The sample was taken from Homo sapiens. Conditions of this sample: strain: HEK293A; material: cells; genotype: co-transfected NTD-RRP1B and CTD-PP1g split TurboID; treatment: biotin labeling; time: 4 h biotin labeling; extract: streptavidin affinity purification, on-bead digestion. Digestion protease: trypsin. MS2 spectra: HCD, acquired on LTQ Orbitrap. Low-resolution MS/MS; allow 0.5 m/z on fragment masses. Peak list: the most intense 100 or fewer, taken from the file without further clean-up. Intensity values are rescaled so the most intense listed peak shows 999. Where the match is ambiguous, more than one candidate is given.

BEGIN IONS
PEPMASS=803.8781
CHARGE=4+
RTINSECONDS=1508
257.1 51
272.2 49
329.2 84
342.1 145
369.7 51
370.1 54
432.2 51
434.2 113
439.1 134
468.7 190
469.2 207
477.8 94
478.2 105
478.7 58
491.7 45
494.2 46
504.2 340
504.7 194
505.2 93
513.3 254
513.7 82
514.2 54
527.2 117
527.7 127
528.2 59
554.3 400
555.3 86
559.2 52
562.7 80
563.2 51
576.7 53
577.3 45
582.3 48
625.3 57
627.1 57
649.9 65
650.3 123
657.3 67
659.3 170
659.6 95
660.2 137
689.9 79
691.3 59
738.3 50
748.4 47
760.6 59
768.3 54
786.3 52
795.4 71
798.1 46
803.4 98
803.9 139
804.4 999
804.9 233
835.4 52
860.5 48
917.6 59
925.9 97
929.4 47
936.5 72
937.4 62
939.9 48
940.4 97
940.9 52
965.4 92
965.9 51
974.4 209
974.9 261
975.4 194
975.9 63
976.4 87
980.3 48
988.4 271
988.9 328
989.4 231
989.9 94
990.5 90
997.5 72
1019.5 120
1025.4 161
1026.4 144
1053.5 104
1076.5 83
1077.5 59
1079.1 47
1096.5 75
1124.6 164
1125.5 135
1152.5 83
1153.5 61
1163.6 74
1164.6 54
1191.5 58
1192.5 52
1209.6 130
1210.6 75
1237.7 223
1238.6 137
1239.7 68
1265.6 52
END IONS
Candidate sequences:
1. AHREMLES(+27.99)AVLPPEDMSQSGPSGSHPQGPR [0.60]
Measured neutral mass: 3211.483 Da
Peak assignments: y2 272.2, y3 329.2, y5 554.3, y6 691.3, y8 835.4, y10 1019.5, y11 1076.5, y12 1163.6, y15^3 504.2, y18^2 925.9, y19^2 974.9, y19^3 650.3, b4 494.2, b5 625.3, b6 738.3, b6^2 369.7, b7^2 434.2, b8^2 491.7, b9 1053.5, b9^2 527.2, b10 1152.5, b11 1265.6, b18^2 1025.4, b8-NH3 or y19-H2O^2 965.4, y5 iso1 555.3, y11 iso1 1077.5, b10 iso1 1153.5, y12 iso1 1164.6